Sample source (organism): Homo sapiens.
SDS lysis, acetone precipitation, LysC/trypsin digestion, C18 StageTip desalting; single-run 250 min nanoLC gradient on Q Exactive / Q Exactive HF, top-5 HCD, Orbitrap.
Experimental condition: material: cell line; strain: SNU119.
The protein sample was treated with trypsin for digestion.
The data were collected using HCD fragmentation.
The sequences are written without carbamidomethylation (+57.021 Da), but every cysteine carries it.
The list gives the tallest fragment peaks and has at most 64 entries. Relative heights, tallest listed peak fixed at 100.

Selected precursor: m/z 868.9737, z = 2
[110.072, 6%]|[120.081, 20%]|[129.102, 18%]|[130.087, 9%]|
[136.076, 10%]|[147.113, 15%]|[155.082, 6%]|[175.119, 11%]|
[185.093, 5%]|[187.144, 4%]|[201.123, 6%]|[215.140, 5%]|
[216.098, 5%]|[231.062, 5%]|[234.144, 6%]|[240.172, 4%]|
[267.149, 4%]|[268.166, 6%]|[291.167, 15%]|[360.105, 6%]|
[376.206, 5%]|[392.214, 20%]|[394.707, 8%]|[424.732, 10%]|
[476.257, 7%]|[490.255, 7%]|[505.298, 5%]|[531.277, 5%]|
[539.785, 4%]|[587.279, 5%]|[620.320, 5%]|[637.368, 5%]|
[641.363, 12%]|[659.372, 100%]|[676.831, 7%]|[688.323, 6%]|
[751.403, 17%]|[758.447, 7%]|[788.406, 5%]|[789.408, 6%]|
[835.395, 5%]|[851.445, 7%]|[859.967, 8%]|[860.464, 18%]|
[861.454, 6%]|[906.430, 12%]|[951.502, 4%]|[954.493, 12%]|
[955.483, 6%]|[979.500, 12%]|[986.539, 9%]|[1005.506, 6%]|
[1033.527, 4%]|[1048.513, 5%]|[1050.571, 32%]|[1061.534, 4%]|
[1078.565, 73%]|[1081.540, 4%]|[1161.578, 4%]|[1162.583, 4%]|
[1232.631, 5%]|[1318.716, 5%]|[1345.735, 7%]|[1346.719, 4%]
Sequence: RVHLMNPMVPGLTGSK (high)
Mods: none | Monoisotopic mass: 1735.9226 Da | Backbone bonds with an ion: 9 of 15 | From protein: Tyrosine--tRNA ligase, cytoplasmic (YARS1, P54577) | Neutral mass: 1735.933 Da
Ion assignments: immonium H (110.07), y1-H2O (129.10), y1-NH3 (130.09), y1 (147.11), PG internal (155.08), LT-CO internal (187.14), LT internal (215.14), y2 (234.14), PGL internal (268.17), y3 (291.17), b3-NH3 (376.21), y4 (392.21), b8 2+ (490.26), y5 (505.30), b9-NH3 2+ (531.28), b9 2+ (539.79), b5 (637.37), y7-H2O (641.36), y7 (659.37), b6 (751.40), y8 (758.45), p-H2O 2+ (859.97), p-NH3 2+ (860.46), a8 (951.50), b8 (979.50), y10 (986.54), a9 (1050.57), b9-NH3 (1061.53), b9 (1078.57), b11 (1232.63), b12 (1345.74)